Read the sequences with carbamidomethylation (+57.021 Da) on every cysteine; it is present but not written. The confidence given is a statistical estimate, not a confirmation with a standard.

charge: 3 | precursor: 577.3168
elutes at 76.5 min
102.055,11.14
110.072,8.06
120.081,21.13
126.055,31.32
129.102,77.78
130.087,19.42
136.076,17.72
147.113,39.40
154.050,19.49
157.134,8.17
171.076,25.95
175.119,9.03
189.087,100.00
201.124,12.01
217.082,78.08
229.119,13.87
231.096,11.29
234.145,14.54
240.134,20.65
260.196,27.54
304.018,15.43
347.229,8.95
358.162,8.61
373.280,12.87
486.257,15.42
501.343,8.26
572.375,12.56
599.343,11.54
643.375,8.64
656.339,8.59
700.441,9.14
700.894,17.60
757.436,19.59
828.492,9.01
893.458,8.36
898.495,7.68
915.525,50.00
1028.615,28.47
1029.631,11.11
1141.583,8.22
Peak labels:
- 147.113: y1 +K
- 260.196: y2 +L
- 373.280: y3 +I
- 501.343: y4 +Q
- 572.375: y5 +A
- 700.441: y6 +Q
- 828.492: y7 +Q
- 915.525: y8 +S
- 1028.615: y9 +L
- 643.375: y11^2 +EK
- 700.894: y12^2 +D
- 757.436: y13^2 +L
- 217.082: b2 +SE
- 129.102: y1-H2O
- 130.087: y1-NH3
- 898.495: y8-NH3
- 189.087: a2
- 201.124: int. LS
- 229.119: int. LD
- 358.162: int. ELD
- 486.257: int. LDEK
- 102.055: imm E
Matches:
1) SELDEKLSQQAQILK [99%]
Modifications: none
Elemental formula: C74H128N20O27
Precursor error: +1.6 ppm
Matched intensity: 69%
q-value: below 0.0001
Protein: Zinc ribbon domain protein (HCBAA847_0271, A0AAI8ML17)
Protein positions: 30-44
Residues whose order the peaks leave open: S1-E2, E5-K6

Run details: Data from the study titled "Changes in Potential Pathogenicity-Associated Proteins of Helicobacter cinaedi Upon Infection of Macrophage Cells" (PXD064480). The sample originates from Helicobacter cinaedi CCUG 18818 = ATCC BAA-847. Conditions of this sample: strain: ATCC BAA-847. Enzyme: trypsin. Spectra from Q Exactive HF.